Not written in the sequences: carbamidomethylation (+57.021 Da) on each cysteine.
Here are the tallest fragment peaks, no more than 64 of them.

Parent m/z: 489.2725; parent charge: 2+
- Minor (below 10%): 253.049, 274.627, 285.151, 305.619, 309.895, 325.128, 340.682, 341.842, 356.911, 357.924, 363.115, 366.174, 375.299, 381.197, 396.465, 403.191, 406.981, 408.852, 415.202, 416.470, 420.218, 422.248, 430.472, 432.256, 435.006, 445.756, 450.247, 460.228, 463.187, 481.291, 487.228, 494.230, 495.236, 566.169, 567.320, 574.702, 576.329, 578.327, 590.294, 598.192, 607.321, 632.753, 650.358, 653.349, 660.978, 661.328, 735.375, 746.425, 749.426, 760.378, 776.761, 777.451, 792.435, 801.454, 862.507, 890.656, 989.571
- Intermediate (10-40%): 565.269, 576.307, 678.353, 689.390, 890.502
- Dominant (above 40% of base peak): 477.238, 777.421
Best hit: SIVLDMATK [95%]
Modifications: none
Monoisotopic mass: 976.5263 Da
Explained intensity: 32%
Cleavages seen: 4 of 8
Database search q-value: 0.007
Species: Bos taurus
Identified fragments:
565.269,y5
678.353,y6
777.421,y7
890.502,y8
445.756,y8++
274.627,y5-NH3++
661.328,y6-NH3

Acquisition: The sample comes from Bos taurus. The sample: material: pool of 4 embryos; time: 8-12 cell stage. The enzyme used for digestion was trypsin. The mass spectrometer used for acquisition was timsTOF.